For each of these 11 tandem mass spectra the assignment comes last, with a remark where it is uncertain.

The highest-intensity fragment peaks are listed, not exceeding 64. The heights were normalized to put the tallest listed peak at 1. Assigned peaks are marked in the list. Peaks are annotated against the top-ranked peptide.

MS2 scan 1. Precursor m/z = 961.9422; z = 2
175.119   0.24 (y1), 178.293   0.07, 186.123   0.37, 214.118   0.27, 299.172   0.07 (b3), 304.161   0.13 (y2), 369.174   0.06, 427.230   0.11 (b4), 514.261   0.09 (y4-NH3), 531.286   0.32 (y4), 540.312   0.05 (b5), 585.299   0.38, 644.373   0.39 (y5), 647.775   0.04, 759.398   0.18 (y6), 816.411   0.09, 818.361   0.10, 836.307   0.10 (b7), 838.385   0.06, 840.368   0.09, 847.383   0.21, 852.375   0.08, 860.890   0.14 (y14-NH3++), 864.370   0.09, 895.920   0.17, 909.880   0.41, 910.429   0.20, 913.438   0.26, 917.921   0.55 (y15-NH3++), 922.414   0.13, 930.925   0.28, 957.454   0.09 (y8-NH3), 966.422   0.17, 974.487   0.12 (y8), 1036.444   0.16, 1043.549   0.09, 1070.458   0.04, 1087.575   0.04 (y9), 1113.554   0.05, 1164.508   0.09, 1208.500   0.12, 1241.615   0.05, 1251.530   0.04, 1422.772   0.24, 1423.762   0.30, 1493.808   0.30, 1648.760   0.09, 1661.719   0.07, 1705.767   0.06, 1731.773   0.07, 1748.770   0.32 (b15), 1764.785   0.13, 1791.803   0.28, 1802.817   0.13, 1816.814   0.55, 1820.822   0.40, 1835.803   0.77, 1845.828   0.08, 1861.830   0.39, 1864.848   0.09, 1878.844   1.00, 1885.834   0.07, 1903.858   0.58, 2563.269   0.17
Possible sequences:
  ANLQIDQINTDLNLER plus an iron(III) ion in place of three protons (+52.911 Da), site not determined: 0.90
Precursor neutral mass: 1921.870 Da

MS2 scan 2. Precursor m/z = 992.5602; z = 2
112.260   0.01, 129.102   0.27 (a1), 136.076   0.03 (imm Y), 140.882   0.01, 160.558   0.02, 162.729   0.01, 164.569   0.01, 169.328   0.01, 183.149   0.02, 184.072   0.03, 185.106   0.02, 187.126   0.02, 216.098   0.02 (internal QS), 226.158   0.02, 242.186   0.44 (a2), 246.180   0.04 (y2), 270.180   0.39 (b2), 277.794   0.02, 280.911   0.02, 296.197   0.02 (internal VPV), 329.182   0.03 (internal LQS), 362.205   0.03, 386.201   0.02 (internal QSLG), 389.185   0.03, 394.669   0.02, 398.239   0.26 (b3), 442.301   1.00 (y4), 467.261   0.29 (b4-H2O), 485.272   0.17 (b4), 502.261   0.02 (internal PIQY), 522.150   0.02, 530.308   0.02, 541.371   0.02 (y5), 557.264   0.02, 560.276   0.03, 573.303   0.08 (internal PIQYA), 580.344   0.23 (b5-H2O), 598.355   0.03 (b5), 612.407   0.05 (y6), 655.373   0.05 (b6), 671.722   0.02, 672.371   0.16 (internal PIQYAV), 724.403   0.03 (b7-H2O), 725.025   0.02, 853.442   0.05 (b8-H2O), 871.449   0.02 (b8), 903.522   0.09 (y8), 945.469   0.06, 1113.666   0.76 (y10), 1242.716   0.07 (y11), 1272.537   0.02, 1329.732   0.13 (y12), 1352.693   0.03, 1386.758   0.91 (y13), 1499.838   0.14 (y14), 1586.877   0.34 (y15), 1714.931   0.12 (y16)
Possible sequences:
  (+57.02)-VLQSLGSEPIQYAVPVVK: 0.65
  anything else: 0.35
Precursor neutral mass: 1983.106 Da

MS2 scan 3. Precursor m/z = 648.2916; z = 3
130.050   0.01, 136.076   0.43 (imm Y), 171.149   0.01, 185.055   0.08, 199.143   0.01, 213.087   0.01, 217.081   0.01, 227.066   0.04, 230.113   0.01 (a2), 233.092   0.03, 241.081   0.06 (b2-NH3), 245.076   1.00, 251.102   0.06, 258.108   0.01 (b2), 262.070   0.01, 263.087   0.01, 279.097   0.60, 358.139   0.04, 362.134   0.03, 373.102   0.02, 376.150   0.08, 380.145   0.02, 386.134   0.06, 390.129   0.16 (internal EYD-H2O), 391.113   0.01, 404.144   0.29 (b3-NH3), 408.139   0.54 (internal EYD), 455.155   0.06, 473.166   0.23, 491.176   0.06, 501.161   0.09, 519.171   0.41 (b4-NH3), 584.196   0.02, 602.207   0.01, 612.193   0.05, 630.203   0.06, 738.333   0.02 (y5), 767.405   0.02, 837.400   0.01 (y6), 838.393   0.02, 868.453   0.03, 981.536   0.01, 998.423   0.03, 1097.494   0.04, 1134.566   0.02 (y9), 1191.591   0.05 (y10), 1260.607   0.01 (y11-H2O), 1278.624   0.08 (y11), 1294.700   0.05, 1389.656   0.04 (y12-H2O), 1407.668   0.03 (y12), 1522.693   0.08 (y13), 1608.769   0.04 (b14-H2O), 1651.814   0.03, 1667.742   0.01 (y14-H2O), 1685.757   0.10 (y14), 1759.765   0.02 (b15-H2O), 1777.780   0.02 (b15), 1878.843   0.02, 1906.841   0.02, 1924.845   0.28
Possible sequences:
  QEYDESGPSIVHRKC(+47.98)F: 0.85
  anything else: 0.15
Modified residues: trioxidation on C15
Precursor error: +0.1 ppm
Matched intensity: 42%
Precursor neutral mass: 1941.853 Da
Order not fixed by the main ion series: Q1-E2, P8-I10, H12-C15

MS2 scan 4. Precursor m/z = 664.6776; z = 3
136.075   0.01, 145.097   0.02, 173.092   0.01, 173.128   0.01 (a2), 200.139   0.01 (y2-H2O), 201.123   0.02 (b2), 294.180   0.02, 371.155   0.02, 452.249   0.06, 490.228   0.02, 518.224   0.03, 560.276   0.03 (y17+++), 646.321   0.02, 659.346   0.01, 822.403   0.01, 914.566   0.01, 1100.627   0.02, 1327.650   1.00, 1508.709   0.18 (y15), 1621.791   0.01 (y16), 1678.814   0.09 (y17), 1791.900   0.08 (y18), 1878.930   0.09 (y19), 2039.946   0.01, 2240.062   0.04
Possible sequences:
  ISLGLPVGAVINC(+57.02)ADNTGAK with a sodium ion in place of a proton (+21.982 Da) (unlocalised): 0.40
  anything else: 0.60
Precursor neutral mass: 1991.011 Da

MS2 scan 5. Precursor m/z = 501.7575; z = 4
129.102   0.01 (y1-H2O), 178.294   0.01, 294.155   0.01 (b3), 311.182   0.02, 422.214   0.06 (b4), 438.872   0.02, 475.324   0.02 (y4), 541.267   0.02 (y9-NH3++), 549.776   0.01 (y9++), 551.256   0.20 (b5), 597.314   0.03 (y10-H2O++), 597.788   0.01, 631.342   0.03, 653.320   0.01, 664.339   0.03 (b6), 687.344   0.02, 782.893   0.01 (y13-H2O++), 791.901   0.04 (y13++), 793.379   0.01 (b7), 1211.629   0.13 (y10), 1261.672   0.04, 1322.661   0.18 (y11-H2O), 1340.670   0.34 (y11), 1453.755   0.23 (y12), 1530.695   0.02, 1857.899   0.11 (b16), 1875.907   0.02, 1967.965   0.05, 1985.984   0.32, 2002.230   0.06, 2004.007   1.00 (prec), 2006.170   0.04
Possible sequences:
  HGVQELEIELQSQLSKK and a calcium ion in place of two protons (+37.947 Da), position not fixed by the fragments: 0.90
Precursor neutral mass: 2003.001 Da

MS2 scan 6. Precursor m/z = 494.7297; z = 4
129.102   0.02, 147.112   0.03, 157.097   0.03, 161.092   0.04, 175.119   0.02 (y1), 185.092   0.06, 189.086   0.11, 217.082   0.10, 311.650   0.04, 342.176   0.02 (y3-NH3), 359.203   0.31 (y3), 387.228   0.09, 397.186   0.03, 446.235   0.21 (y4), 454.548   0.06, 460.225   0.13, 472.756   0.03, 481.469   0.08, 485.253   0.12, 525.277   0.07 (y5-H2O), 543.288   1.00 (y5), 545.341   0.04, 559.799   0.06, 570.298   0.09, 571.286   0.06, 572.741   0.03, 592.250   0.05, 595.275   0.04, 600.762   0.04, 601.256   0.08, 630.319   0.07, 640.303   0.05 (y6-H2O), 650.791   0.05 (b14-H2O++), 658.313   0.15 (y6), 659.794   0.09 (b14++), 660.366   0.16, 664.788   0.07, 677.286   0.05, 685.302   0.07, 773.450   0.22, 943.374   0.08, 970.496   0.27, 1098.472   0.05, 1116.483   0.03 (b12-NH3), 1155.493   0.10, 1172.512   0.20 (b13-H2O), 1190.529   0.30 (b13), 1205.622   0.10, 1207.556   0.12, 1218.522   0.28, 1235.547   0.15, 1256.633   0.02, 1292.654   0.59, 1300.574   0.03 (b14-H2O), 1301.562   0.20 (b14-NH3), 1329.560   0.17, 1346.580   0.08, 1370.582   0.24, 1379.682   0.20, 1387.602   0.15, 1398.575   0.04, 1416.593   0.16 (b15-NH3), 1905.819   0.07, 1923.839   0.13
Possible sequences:
  QSLGHGQHGSGSGQS(+27.99)PSPSR: 0.35
  anything else: 0.65
Precursor neutral mass: 1974.890 Da

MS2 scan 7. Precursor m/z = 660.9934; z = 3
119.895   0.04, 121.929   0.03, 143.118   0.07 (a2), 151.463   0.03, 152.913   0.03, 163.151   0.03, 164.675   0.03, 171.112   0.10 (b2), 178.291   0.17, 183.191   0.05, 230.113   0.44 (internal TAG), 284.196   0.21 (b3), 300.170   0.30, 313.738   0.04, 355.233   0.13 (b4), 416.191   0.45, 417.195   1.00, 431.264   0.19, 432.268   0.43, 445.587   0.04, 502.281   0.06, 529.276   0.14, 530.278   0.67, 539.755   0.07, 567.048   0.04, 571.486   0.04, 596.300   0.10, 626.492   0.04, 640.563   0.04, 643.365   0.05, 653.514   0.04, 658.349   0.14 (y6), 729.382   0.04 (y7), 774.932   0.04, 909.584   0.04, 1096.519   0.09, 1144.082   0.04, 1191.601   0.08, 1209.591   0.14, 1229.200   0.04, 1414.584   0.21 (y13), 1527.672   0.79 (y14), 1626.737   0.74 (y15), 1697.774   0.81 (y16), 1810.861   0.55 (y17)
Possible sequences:
  GILAVLDEAC(+57.02)STAGPITDR with a sodium ion in place of a proton (+21.982 Da) (unlocalised): 0.40
  anything else: 0.60
Precursor neutral mass: 1979.958 Da

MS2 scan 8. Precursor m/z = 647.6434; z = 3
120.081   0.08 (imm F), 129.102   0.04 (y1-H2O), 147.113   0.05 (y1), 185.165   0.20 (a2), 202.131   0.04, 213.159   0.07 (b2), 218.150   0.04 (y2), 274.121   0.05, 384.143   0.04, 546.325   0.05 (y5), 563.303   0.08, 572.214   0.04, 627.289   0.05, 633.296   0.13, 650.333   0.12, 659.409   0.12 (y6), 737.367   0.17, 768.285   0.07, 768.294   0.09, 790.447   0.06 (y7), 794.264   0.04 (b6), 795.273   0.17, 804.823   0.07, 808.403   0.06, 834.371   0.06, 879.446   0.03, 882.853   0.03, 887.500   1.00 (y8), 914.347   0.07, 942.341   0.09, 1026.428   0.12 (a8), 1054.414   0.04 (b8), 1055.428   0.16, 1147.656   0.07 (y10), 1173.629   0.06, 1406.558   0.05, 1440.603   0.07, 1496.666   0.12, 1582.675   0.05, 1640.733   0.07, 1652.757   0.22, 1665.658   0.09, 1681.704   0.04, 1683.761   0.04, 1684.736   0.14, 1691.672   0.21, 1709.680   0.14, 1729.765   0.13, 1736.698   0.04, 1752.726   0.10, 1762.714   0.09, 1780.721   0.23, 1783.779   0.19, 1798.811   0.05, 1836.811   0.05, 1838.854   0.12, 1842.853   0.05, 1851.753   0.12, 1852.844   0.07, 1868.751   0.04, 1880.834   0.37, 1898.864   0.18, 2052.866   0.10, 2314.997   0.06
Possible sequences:
  VLDFEHFLPMLQTVAK plus an iron(III) ion in place of three protons (+52.911 Da), site not determined: 0.90
Precursor neutral mass: 1939.908 Da

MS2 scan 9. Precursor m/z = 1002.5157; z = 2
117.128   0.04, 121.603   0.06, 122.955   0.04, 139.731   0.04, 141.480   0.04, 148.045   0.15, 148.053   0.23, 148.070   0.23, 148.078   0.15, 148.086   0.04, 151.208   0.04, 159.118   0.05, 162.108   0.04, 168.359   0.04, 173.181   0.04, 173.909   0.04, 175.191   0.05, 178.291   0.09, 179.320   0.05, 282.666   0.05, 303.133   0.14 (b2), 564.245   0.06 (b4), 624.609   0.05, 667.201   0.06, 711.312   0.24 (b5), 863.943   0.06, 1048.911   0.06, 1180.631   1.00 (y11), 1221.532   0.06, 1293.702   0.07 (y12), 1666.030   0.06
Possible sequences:
  (+26.02)-EFFNFLPLSSQDPAPIR: 0.40
  anything else: 0.60
Precursor neutral mass: 2003.017 Da

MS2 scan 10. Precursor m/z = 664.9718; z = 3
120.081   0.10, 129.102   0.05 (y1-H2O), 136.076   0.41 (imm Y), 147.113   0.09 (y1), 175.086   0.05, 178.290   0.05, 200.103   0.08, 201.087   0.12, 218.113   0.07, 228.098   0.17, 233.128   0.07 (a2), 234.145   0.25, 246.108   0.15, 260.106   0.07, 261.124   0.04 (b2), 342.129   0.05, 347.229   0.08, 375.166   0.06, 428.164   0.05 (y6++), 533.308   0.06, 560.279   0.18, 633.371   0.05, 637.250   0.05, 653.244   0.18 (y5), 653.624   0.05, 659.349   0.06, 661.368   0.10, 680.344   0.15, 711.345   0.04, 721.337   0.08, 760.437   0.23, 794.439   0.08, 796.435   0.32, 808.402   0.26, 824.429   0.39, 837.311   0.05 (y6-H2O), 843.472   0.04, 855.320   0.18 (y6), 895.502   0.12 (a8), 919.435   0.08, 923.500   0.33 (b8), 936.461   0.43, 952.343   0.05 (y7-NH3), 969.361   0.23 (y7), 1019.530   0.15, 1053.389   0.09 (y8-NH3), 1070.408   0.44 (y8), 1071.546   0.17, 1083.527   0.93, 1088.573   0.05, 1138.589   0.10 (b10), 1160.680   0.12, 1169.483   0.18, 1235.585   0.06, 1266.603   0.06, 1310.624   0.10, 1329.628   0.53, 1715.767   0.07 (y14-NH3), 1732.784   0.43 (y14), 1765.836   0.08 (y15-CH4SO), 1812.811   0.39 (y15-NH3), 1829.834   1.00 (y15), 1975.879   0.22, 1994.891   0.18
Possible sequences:
  YPIEHGIITNW(+15.99)DDM(+15.99)EK: 0.40
  anything else: 0.60
Precursor neutral mass: 1991.894 Da

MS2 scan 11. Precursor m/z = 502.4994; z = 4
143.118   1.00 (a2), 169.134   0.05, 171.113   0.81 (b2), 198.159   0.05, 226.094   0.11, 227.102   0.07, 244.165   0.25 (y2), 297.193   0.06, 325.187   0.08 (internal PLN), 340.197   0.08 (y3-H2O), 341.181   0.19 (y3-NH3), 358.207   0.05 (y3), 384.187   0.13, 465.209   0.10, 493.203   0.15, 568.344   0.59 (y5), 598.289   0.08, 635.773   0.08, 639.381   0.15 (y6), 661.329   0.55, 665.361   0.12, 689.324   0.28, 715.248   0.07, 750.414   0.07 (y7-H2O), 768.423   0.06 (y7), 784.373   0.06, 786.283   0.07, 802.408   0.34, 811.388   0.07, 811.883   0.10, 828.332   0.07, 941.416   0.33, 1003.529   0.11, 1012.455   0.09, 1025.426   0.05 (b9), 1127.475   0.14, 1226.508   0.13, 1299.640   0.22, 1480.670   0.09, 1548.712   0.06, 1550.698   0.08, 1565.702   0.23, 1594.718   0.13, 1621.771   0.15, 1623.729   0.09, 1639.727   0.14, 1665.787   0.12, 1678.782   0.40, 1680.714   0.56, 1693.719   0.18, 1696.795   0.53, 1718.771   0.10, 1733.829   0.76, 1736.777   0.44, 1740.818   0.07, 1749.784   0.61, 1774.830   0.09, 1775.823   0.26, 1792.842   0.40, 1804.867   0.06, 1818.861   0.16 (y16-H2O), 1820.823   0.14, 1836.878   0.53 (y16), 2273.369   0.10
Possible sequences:
  VAPEEHPVLLTEAPLNPK with an iron(III) ion in place of three protons (+52.911 Da); the site is not settled: 0.40
  anything else: 0.60
Precursor neutral mass: 2005.968 Da

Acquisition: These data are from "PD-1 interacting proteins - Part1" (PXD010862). The analysed material came from Mus musculus. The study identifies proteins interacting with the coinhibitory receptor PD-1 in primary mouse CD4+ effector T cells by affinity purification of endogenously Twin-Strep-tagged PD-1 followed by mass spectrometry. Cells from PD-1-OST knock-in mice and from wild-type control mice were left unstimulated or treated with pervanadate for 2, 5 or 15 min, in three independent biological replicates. Cleavage enzyme: trypsin. The mass spectrometer used for acquisition was Orbitrap Fusion Lumos. Where isotope peaks gave a fragment's charge, it was converted to its singly charged m/z.